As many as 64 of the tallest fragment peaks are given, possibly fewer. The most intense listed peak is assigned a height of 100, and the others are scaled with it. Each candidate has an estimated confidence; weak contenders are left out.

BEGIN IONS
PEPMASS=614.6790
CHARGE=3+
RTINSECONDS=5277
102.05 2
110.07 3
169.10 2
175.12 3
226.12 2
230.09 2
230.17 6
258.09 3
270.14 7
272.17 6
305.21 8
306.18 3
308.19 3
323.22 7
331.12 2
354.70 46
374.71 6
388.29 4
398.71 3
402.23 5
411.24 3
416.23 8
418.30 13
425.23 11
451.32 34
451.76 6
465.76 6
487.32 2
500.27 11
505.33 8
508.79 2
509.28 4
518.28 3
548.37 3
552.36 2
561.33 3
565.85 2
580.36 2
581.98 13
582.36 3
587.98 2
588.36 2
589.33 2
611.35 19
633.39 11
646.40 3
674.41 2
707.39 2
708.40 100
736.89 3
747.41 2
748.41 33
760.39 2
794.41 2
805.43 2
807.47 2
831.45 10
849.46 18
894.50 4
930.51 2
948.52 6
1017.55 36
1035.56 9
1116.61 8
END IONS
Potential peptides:
1. [+304.2071]-LSQDTVSVPC[+57.0215]K[+304.2071]	high
PTMs: a TMTpro tag on the N-terminus, carbamidomethylation on C10 and a TMTpro tag on K11
Monoisotopic mass: 1841.0214 Da
Matched intensity: 70%
Bonds covered: 10 of 10
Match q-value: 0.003
Cleavage: one end was not made by the enzyme
Stretches of unproven order: none
Fragment assignments: 230.09 = int(PC[+57.0215]-CO), 258.09 = int(PC[+57.0215]), 305.21 = tag ion, 306.18 = y2^2, 331.12 = int(SQD), 354.70 = y3^2, 418.30 = b1, 451.32 = y1, 487.32 = b2-H2O, 505.33 = b2, 611.35 = y2, 633.39 = b3, 708.40 = y3, 748.41 = b4, 807.47 = y4, 831.45 = b5-H2O, 849.46 = b5, 894.50 = y5, 930.51 = b6-H2O, 948.52 = b6, 1017.55 = b7-H2O, 1035.56 = b7, 1116.61 = b8-H2O

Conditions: Conditions of this sample: fraction: 6. enzyme=trypsin. Ion dissociation was performed by HCD.